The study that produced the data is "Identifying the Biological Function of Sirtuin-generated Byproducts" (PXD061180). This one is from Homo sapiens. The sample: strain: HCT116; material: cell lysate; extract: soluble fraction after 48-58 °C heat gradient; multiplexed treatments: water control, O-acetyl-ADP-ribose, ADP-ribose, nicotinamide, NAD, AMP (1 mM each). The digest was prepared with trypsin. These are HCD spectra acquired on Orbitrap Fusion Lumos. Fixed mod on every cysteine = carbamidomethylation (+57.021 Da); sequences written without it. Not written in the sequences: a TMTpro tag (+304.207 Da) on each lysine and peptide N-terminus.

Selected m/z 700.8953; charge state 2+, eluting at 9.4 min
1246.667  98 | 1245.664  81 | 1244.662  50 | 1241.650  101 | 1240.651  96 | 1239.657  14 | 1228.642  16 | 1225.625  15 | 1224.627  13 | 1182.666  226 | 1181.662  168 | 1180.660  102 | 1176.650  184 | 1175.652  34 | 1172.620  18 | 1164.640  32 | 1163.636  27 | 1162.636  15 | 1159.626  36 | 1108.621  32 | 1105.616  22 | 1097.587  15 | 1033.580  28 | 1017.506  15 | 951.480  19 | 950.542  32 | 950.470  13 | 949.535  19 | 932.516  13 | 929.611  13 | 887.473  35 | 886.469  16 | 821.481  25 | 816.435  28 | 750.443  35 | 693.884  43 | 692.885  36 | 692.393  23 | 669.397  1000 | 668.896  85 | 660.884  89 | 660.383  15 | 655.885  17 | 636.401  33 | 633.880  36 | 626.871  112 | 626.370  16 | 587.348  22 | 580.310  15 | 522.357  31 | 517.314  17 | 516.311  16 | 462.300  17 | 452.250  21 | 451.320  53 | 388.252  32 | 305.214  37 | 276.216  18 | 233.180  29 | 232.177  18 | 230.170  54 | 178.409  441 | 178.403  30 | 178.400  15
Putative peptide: M(ox)QANNAK
Probability correct: 0.90
Lower-ranked matches: none found
PTMs: oxidation on M1
Formula: C46[13C]14H103N13[15N]4O18S
Calculated mass: 1399.7739 Da
Explained intensity: 11%
Protein match: Large ribosomal subunit protein eL29 (RPL29, P47914)
Taxon: Homo sapiens
Neutral mass: 1399.776 Da
Marked peaks:
451.320	y1
522.357	y2
636.401	y3
750.443	y4
821.481	y5
949.535	y6
452.250	b1
580.310	b2
950.470	b6
932.516	y6-NH3
516.311	b2-CH4SO
587.348	b3-CH4SO
886.469	b6-CH4SO
668.896	p-CH4SO^2
305.214	intact tag